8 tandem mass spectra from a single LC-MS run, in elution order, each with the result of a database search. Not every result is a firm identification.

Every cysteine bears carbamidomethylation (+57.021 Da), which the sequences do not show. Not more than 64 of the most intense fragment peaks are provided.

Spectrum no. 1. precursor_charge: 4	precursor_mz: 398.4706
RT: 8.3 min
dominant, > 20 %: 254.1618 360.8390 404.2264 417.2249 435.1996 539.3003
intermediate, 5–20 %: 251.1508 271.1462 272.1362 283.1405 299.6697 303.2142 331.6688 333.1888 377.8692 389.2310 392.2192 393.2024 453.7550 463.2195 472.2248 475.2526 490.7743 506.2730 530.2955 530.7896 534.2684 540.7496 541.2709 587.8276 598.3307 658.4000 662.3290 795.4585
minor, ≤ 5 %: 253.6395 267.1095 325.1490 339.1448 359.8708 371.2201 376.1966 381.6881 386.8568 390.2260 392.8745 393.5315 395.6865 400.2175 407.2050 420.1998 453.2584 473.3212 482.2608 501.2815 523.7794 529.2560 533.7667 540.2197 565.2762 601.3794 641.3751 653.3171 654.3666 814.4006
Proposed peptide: RPYPPGQHGQGR[+14.0157]VK
Match confidence: 75%
Other contenders: RPYPPGQHGQGRVK[+14.0157] 10%
Localization is not certain.
Source protein: Small ribosomal subunit protein uS4A (rpsD1, Q1D749) | Organism: Myxococcus xanthus
Peak labels (top candidate): 254.16 = b2 | 283.14 = int(PGQ) | 359.87 = y10+++ | 389.23 = a3 | 392.22 = y11+++ | 417.22 = b3 | 420.20 = int(PGQH) | 453.76 = y8-NH3++ | 473.32 = y4 | 482.26 = b13+++ | 490.77 = y9++ | 530.79 = y10-NH3++ | 539.30 = y10++ | 587.83 = y11++ | 601.38 = y5 | 641.38 = y6-NH3 | 658.40 = y6 | 795.46 = y7

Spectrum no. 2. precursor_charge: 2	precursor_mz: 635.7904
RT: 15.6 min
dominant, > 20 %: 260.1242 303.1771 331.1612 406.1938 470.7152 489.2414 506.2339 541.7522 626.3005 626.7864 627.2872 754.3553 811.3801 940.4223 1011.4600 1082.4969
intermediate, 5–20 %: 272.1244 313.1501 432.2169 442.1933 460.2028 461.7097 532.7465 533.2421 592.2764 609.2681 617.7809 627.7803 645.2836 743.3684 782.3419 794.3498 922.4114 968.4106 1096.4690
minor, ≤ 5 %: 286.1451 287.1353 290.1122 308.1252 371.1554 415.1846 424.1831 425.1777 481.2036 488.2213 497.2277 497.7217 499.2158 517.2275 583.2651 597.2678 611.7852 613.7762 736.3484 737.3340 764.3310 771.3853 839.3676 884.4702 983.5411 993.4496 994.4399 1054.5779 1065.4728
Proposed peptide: STAAEGQHGEQR
Match confidence: 99%
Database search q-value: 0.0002 | Source protein: 2-oxoisovalerate dehydrogenase subunit alpha (MXAN_4564, Q1D3P1) | Organism: Myxococcus xanthus | Cleavage: one end was not made by the enzyme | Stretches of unproven order: none
Peak labels: 260.12 = b3 | 272.12 = int(AAE) | 303.18 = y2 | 313.15 = b4-H2O | 331.16 = b4 | 406.19 = y7++ | 432.22 = y3 | 442.19 = b5-H2O | 460.20 = b5 | 461.71 = y8-H2O++ | 470.72 = y8++ | 489.24 = y4 | 497.23 = y9-H2O++ | 497.72 = y9-NH3++ | 499.22 = b6-H2O | 506.23 = y9++ | 517.23 = b6 | 532.75 = y10-H2O++ | 533.24 = y10-NH3++ | 541.75 = y10++ | 583.27 = y11-H2O++ | 592.28 = y11++ | 609.27 = y5-NH3 | 626.30 = y5 | 626.79 = prec-H2O++ | 627.29 = prec-H2O++ 13C | 645.28 = b7 | 736.35 = y6-H2O | 737.33 = y6-NH3 | 754.36 = y6 | 764.33 = b8-H2O | 782.34 = b8 | 794.35 = y7-NH3 | 811.38 = y7 | 839.37 = b9 | 922.41 = y8-H2O | 940.42 = y8 | 968.41 = b10 | 993.45 = y9-H2O | 994.44 = y9-NH3 | 1011.46 = y9 | 1065.47 = y10-NH3 | 1082.50 = y10 | 1096.47 = b11

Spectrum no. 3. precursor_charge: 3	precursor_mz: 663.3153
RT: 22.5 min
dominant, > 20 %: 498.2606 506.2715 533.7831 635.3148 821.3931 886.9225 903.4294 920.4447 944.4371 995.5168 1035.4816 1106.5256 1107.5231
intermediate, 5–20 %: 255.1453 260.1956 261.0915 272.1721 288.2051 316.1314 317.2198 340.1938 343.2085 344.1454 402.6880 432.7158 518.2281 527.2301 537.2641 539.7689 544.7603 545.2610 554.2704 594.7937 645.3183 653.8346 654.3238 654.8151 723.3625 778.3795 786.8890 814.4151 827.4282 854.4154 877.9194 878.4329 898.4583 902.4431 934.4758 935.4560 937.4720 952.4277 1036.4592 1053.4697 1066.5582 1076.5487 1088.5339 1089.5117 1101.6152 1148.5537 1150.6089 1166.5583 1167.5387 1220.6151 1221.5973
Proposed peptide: VDEAQSHGQTIWEYAPR at M+1
Match confidence: 99%
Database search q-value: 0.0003 | Source protein: Sporulation initiation inhibitor protein (MXAN_5815, Q1D071) | Organism: Myxococcus xanthus | Stretches of unproven order: Q5-H7, G8-Q9, P16-R17
Peak labels: 255.15 = y2-NH3 | 272.17 = y2 | 316.13 = int(WE) | 343.21 = y3 | 344.15 = b3 | 402.69 = y6-NH3++ | 506.27 = y4 | 518.23 = b10-H2O++ | 527.23 = b10++ | 635.31 = y5 | 778.38 = y13-NH3++ | 786.89 = y13++ | 821.39 = y6 | 877.92 = y15-H2O++ | 886.92 = y15++ | 934.48 = y7 | 944.44 = y16++ | 952.43 = b9 | 1053.47 = b10 | 1166.56 = b11 | 1220.62 = y10

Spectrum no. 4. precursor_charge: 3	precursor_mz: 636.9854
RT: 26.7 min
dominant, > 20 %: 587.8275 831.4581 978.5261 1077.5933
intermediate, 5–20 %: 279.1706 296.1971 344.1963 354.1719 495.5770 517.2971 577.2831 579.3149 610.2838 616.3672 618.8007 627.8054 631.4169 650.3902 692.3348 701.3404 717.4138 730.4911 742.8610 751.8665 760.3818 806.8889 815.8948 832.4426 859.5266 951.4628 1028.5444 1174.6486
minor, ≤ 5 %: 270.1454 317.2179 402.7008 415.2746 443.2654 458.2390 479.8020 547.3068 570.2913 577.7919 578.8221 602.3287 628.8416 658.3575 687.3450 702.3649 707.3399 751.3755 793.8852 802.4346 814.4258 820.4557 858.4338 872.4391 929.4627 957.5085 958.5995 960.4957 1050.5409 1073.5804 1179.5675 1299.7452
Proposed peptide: KSGQVATDHTGATFTQLF
Match confidence: 80%
Peak labels: 279.17 = y2 | 577.28 = b12++ | 618.80 = b13-H2O++ | 627.81 = b13++ | 692.33 = b14-H2O++ | 701.34 = b14++ | 742.86 = b15-H2O++ | 751.87 = b15++ | 806.89 = b16-H2O++ | 815.89 = b16++ | 872.44 = b17++

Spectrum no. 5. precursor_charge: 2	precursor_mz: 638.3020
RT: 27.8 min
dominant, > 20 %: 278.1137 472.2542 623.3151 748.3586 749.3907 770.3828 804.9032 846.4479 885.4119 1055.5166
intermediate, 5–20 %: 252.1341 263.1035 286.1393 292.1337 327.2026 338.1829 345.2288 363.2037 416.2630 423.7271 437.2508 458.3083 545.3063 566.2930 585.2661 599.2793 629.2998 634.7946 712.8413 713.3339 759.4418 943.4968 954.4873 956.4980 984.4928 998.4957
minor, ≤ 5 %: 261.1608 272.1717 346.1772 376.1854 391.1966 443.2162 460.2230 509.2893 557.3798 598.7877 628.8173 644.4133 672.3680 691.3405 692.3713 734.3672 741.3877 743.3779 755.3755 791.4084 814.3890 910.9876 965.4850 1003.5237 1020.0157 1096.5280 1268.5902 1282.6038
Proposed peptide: GYGLDFGEVYR
Match confidence: 99%
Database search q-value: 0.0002 | Source protein: Hypoxanthine phosphoribosyltransferase (hpt, Q1D299) | Organism: Myxococcus xanthus | Cleavage: one end was not made by the enzyme | Stretches of unproven order: G1-Y2, Y10-R11
Peak labels: 263.10 = int(DF) | 278.11 = b3 | 286.14 = int(GLD) | 338.18 = y2 | 363.20 = a4 | 376.19 = int(LDF) | 391.20 = b4 | 437.25 = y3 | 566.29 = y4 | 623.32 = y5 | 629.30 = prec-H2O++ | 770.38 = y6 | 885.41 = y7 | 998.50 = y8 | 1055.52 = y9

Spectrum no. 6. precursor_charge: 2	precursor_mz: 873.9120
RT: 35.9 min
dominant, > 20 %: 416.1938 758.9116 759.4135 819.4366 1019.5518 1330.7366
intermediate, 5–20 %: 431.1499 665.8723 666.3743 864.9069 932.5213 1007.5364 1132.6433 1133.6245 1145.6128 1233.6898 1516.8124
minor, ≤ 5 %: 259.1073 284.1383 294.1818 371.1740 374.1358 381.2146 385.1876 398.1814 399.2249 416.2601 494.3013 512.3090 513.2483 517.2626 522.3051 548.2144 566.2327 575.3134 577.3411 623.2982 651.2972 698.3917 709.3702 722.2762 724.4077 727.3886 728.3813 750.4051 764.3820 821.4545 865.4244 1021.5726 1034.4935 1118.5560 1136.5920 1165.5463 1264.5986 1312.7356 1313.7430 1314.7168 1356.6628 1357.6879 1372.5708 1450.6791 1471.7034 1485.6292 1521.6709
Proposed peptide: QFDGYEPWFGYIPK
Match confidence: 90%
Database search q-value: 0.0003 | Source protein: Large ribosomal subunit assembly factor BipA (typA, Q1D6Z7) | Organism: Myxococcus xanthus | Cleavage: one end was not made by the enzyme | Stretches of unproven order: Q1-F2, G4-Y5, P7-W8, G10-K14
Peak labels: 259.11 = b2-NH3 | 374.14 = b3-NH3 | 431.15 = b4-NH3 | 577.34 = y5 | 722.28 = b6-H2O | 724.41 = y6 | 864.91 = prec-H2O++ | 1007.54 = y8 | 1118.56 = y9-H2O | 1136.59 = y9 | 1356.66 = y11 | 1372.57 = b11-H2O | 1471.70 = y12 | 1485.63 = b12-H2O

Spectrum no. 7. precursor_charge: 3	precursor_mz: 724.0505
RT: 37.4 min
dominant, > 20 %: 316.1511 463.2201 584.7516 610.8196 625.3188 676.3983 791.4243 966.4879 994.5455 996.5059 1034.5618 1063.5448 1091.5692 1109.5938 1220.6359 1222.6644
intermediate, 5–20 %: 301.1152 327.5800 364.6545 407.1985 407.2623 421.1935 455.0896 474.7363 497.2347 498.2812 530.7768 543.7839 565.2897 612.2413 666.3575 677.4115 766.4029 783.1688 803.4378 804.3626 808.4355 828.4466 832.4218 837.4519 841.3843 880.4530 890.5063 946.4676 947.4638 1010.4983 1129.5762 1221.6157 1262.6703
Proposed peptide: NADPVPTLTGLGGSVDPTAFLK
Match confidence: 90%
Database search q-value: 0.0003 | Source protein: DUF676 domain-containing protein (MXAN_6207, Q1CZ35) | Organism: Myxococcus xanthus | Cleavage: one end was not made by the enzyme | Stretches of unproven order: N1-D3, P4-V5, P6-L8, T9-G10, G13-S14, P17-A19, F20-K22
Peak labels: 301.12 = b3 | 407.26 = y3 | 497.23 = b5 | 676.40 = y6 | 791.42 = y7 | 808.44 = b8 | 828.45 = y17-H2O++ | 837.45 = y17++ | 890.51 = y8 | 966.49 = b10 | 1034.56 = y10 | 1091.57 = y11

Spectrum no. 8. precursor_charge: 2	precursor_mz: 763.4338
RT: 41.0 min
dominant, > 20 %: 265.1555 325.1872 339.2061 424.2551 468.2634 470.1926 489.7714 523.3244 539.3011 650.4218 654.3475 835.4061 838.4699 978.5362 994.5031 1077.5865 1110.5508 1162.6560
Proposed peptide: LAPGALSEVPVQVVF
Match confidence: 90%
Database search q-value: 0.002 | Source protein: FeS assembly protein SufD (sufD, Q1DD58) | Organism: Myxococcus xanthus | Cleavage: one end was not made by the enzyme | Stretches of unproven order: L1-G4, A5-L6, S7-V9, P10-Q12, V14-F15
Peak labels: 265.16 = y2 | 325.19 = int(PVQ) | 339.21 = b4 | 424.26 = int(VPVQ) | 523.32 = b6 | 838.47 = b9 | 1162.66 = b12

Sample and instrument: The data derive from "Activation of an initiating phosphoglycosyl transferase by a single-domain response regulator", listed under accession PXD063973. Species of origin: Myxococcus xanthus DK 1622. The study asks how the phosphorylated single-domain response regulator EpsW activates exopolysaccharide biosynthesis in Myxococcus xanthus. It compares whole-cell proteomes of an epsW deletion mutant and wild type, and uses MiniTurbo proximity labelling (mTurbo-EpsW versus an sfGFP-mTurbo control) in wild type, difE and difD difG mutant backgrounds to find EpsW interaction partners. Recorded for this sample: strain: DK1622 background; material: cells. Enzyme: trypsin. The fragmentation method was HCD, and the measurements were made on Orbitrap Exploris 480.